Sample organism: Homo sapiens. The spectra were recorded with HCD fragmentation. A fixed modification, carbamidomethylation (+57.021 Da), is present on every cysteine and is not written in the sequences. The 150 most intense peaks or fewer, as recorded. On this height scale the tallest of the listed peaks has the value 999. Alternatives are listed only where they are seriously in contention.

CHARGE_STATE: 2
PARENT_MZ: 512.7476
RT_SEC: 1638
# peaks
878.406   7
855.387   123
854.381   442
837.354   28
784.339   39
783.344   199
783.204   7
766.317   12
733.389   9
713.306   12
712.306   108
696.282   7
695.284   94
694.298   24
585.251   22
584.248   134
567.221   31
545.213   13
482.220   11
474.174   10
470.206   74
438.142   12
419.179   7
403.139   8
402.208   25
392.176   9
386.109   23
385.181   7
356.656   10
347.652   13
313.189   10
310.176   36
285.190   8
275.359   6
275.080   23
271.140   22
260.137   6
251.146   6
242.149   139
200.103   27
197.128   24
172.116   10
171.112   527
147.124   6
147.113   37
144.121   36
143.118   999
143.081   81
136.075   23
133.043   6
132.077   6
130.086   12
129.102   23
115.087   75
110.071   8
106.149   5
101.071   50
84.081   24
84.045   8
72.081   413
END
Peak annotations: 147.113 y1+; 310.176 y2+; 470.206 y3+; 584.248 y4+; 712.306 y5+; 356.656 y5++; 783.344 y6+; 392.176 y6++; 854.381 y7+; 171.112 b2+; 242.149 b3+; 313.189 b4+; 129.102 y1-H2O+; 130.086 y1-NH3+; 567.221 y4-NH3+; 695.284 y5-NH3+; 766.317 y6-NH3+; 837.354 y7-NH3+; 419.179 y7-NH3++; 143.118 a2+; 285.190 a4+; 115.087 internal AA-CO; 143.081 internal AA; 200.103 internal AQ; 271.140 internal AAQ; 275.080 internal NC; 385.181 internal AAQN; 403.139 internal QNC; 438.142 internal NCY; 474.174 internal AQNC; 72.081 V immonium; 84.045 Q-NH3 immonium; 84.081 K-NH3 immonium; 101.071 Q immonium; 133.043 C(cam) immonium; 136.075 Y immonium; 144.121 a2+ isotope; 172.116 b2+ isotope; 585.251 y4+ isotope; 696.282 y5-NH3+ isotope; 713.306 y5+ isotope; 855.387 y7+ isotope
Proposed sequence: AVAAQNCYK (99%)
Mods: only the fixed ones
Formula: C43H69N13O14S
Theoretical neutral mass: 1023.4808 Da
Mass error: -0.1 ppm
Intensity explained: 94%
From protein: Triosephosphate isomerase (TPI1, P60174)
Protein positions: 61-69
Protein's organism: Homo sapiens
Residues the ladder does not order: A1-V2